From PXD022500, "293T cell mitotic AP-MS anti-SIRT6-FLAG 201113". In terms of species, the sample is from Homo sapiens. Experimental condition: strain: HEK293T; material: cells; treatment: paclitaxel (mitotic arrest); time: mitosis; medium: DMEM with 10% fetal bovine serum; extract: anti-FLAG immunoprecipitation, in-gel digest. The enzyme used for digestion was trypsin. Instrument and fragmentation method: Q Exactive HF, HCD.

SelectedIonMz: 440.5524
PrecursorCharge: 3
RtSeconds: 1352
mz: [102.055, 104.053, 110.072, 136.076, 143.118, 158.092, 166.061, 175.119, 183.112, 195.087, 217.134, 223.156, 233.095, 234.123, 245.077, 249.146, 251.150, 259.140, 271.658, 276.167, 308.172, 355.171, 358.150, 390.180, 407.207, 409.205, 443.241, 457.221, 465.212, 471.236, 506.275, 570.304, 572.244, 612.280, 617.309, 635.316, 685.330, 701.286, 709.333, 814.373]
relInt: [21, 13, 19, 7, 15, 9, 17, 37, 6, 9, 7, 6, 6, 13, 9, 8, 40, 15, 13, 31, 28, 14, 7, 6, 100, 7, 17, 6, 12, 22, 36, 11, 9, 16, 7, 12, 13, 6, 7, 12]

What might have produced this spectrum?
IHGYVDEVMTR
Est. probability: 99%

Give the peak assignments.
{"imm E": 102.06, "imm M": 104.05, "imm H": 110.07, "imm Y": 136.08, "y1-NH3": 158.09, "y1": 175.12, "internal-HG": 195.09, "a2": 223.16, "internal-MT": 233.10, "internal-DE": 245.08, "b2": 251.15, "y2-NH3": 259.14, "y2": 276.17, "b3": 308.17, "internal-HGY": 358.15, "y3-NH3": 390.18, "y3": 407.21, "a4": 443.24, "b8(2+)": 457.22, "b4": 471.24, "y4": 506.28, "b5": 570.30, "y5-H2O": 617.31, "y5": 635.32, "b6": 685.33, "b7": 814.37}

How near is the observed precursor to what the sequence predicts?
Calculated m/z 440.5519 implies an error of +1.1 ppm.